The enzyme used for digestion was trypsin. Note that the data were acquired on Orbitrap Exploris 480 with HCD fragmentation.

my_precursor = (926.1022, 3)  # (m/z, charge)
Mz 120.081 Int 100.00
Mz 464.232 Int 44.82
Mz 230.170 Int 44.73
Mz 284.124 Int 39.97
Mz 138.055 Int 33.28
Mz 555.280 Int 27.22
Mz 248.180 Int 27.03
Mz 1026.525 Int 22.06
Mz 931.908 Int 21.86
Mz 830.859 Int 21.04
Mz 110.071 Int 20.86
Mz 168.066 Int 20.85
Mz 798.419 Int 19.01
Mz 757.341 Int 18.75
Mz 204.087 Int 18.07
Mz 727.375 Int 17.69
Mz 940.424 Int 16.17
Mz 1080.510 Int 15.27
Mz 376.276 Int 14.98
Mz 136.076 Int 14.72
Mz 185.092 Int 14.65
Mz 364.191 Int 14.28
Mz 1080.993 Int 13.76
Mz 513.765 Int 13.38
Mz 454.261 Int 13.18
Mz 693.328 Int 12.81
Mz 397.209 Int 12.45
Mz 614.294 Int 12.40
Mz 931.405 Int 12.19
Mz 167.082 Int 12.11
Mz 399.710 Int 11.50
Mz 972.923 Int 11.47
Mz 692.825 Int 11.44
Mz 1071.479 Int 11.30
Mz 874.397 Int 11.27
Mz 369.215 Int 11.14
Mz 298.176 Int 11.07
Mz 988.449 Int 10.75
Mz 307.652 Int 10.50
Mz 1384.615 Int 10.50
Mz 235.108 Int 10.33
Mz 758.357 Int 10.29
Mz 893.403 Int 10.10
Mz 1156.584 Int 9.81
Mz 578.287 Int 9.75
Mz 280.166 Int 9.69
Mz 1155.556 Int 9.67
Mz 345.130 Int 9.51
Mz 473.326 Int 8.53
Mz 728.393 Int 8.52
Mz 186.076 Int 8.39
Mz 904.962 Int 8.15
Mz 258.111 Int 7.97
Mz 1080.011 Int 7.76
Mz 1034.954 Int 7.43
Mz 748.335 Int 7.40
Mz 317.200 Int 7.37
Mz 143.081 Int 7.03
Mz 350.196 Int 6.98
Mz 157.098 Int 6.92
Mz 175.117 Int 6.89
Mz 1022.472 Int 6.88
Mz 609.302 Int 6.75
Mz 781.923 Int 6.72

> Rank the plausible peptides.
1. [TMT6plex]-SHC[Carbamidomethyl]IAEVENDEM[Oxidation]PADLPSLAADF: 0.85

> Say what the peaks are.
b1 = 317.200, b2 = 454.261, b3 = 614.294, b3++ = 307.652, b4 = 727.375, b4++ = 364.191, b5 = 798.419, b5++ = 399.710, b6++ = 464.232, b7 = 1026.525, b7++ = 513.765, b8 = 1155.556, b8++ = 578.287, b10++ = 692.825, b11++ = 757.341, b12++ = 830.859, b11-H2O++ = 748.335, internal LPS-H2O = 280.166, internal PAD = 284.124, internal LPS = 298.176, internal PSLA = 369.215, internal PADL = 397.209, internal PSLAAD = 555.280, immonium H = 110.071, immonium F = 120.081, tag ion = 230.170, b10++ iso1 = 693.328

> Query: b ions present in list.
b1, b2, b3, b4, b5, b6, b7, b8, b10, b11 and b12.